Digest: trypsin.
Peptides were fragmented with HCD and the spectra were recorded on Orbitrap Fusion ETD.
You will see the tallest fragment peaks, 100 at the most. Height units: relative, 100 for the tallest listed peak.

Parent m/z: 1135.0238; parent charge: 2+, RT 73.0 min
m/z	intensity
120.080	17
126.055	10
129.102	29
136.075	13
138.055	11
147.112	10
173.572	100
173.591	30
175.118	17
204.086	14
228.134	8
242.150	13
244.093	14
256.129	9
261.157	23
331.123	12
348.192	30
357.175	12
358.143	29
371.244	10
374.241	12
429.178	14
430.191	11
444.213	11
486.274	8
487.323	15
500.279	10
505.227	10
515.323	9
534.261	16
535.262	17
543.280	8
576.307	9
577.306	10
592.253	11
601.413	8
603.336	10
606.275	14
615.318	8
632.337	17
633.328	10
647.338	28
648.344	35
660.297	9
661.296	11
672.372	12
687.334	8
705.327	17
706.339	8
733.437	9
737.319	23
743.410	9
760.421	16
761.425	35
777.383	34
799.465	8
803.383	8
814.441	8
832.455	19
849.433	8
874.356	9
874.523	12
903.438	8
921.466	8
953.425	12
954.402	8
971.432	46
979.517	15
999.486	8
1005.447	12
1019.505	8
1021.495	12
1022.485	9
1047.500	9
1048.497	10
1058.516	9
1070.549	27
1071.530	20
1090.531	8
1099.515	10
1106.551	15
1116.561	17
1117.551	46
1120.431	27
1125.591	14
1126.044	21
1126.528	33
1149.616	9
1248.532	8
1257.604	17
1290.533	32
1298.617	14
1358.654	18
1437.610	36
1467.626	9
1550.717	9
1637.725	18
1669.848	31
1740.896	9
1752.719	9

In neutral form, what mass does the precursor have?
Computed: 2268.033 Da. Method: (m/z − 1.00728) × 2.

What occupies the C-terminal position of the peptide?
Lysine, i.e. K.

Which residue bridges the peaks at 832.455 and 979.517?
Spacing 147.062 -> phenylalanine (F), residue mass 147.068.

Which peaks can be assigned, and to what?
147.112 y1
261.157 y2
505.227 y4
606.275 y5
737.319 y6
874.356 y7
971.432 y8
1120.431 y9
1290.533 y11
1437.610 y12
1637.725 y14
1752.719 y15
632.337 b5
832.455 b7
979.517 b8
1149.616 b10
1298.617 b11
129.102 y1-H2O
953.425 y8-H2O
954.402 y8-NH3
371.244 b3-H2O
500.279 b4-NH3
615.318 b5-NH3
814.441 b7-H2O
1019.505 b9-NH3
1126.528 p-NH3 2+
348.192 SIF internal
444.213 IQDS internal
120.080 Imm-F

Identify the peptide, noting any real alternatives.
KFIQDSIFGLC(mmts)PHMTEDNK
Estimated confidence: very strong

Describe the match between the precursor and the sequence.
Theory gives m/z 1135.0261; the error is then -2.1 ppm.